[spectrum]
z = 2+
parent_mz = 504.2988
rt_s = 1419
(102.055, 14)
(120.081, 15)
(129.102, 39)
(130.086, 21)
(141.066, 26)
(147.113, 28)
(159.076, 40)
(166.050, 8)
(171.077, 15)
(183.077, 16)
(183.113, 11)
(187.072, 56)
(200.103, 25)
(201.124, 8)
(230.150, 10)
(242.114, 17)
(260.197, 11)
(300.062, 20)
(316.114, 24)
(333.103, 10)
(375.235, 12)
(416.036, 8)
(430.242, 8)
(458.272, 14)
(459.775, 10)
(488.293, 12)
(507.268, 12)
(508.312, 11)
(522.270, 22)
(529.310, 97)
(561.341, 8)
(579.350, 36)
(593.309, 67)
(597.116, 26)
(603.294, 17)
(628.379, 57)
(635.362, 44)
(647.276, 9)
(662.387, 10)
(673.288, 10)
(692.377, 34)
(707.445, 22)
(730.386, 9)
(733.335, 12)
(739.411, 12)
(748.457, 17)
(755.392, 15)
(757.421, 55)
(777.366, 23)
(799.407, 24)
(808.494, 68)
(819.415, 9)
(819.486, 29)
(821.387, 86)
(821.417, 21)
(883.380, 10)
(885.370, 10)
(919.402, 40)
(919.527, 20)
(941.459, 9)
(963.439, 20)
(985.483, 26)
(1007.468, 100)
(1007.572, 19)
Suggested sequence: AQTKATFLK
Certainty: 99%
Modifications: none | Chemical formula: C46H78N12O13 | Calculated monoisotopic mass: 1006.5811 Da | Precursor error: +1.9 ppm | Share of listed intensity explained: 21% | Bonds covered: 6 of 8 | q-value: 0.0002 | Taxon: Homo sapiens | Neutral mass: 1006.583 Da | Order not fixed by the main ion series: A1-Q2, T6-F7
Assigned peaks: [(120.081, "imm F"), (129.102, "y1-H2O"), (130.086, "y1-NH3"), (147.113, "y1"), (183.077, "b2-NH3"), (200.103, "b2"), (260.197, "y2"), (459.775, "y8-H2O++"), (508.312, "y4"), (561.341, "y5-H2O"), (579.350, "y5"), (707.445, "y6"), (730.386, "b7-H2O"), (808.494, "y7"), (919.527, "y8-NH3")]
Further peaks fit a co-eluting peptide: GEEVAM(ox)RTV/2 at m/z 504.25, with b2 187.072, b3 316.114, y3 375.235, y4 522.270, y5 593.309, y6 692.377, y7 821.417

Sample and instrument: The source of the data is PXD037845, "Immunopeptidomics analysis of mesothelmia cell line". The biological material was derived from Homo sapiens. The peptides were not produced by a protease digestion step. The instrument was Orbitrap Fusion.